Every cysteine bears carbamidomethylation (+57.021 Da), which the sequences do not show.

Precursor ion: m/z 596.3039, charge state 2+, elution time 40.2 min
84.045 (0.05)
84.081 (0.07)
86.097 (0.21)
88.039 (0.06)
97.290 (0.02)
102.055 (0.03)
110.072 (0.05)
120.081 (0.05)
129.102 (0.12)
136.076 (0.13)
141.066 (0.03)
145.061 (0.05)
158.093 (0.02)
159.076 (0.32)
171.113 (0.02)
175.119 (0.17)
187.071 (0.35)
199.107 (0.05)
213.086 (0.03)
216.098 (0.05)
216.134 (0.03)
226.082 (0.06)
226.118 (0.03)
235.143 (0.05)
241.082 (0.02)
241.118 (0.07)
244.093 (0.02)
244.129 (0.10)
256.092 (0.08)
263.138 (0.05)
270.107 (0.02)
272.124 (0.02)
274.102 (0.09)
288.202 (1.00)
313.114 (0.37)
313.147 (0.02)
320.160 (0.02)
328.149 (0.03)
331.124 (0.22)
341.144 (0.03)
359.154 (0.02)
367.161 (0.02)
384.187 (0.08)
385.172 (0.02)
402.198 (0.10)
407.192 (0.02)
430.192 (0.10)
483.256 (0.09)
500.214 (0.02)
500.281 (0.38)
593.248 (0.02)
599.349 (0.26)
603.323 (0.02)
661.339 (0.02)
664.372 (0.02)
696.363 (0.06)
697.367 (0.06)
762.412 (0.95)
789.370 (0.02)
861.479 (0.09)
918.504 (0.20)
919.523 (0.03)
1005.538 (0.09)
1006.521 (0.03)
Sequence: DASGVYVPDLR (prob. 0.99)
Mods: none; Monoisotopic mass: 1190.5932 Da; Intensity explained: 82%; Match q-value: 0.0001; Species: Toxoplasma gondii
Marked peaks: 288.202 = y2, 762.412 = y6, 500.281 = y4, 313.114 = b4-H2O, 187.071 = b2, 159.076 = a2, 599.349 = y5, 331.124 = b4, 86.097 = immonium L/I, 918.504 = y8, 175.119 = y1, 136.076 = immonium Y, 244.129 = int(SGV), 402.198 = a5, 430.192 = b5, 1005.538 = y9, 274.102 = b3, 861.479 = y7, 483.256 = y4-NH3, 256.092 = b3-H2O, 88.039 = a1, 263.138 = int(VY), 235.143 = int(VY-CO), 216.098 = int(ASG), 145.061 = int(SG), 226.118 = int(SGV-H2O), 213.086 = int(PD), 320.160 = int(GVY), 789.370 = b8, 158.093 = y1-NH3, 407.192 = int(SGVY)

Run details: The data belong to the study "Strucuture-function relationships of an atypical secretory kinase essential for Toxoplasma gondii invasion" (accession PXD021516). The sample analysed here came from Toxoplasma gondii GT1. Proteolytic enzyme: trypsin. Which instrument? Q Exactive Plus.